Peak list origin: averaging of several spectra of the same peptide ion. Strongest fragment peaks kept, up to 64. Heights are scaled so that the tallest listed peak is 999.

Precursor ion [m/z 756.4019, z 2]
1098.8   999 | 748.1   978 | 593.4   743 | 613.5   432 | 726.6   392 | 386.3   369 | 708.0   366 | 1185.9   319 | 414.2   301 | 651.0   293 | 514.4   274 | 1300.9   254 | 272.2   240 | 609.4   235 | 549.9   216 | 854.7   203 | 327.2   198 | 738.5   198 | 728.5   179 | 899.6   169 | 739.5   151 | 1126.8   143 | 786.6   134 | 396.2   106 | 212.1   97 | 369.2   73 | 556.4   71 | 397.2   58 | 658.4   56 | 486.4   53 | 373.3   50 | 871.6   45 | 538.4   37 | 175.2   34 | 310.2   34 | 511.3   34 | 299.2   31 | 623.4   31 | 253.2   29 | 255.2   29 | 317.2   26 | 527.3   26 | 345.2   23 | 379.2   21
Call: PNDSPFQIVKNPR - 0.99
Calculated monoisotopic mass: 1510.7892 Da | Explained intensity: 75% | Bonds covered: 12 of 12 | Protein's organism: Rattus norvegicus | Residues whose order the peaks leave open: none
Fragment assignments: y(1) 175.2, b(2) 212.1, y(2)-NH3 255.2, y(2) 272.2, a(3) 299.2, b(3)-NH3 310.2, b(3) 327.2, y(3)-NH3 369.2, y(3) 386.3, b(4)-H2O 396.2, b(4) 414.2, b(5) 511.3, y(4) 514.4, y(9) 2+ 549.9, y(10) 2+ 593.4, y(5) 613.5, y(11) 2+ 651.0, b(6) 658.4, y(12) 2+ 708.0, y(6) 726.6, b(7) 786.6, y(7) 854.7, a(8) 871.6, b(8) 899.6, y(9) 1098.8, b(10) 1126.8, y(10) 1185.9, y(11) 1300.9

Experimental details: The biological source of the sample is Rattus norvegicus. Ion dissociation was performed by CID. Fragment tolerance: 0.5 m/z.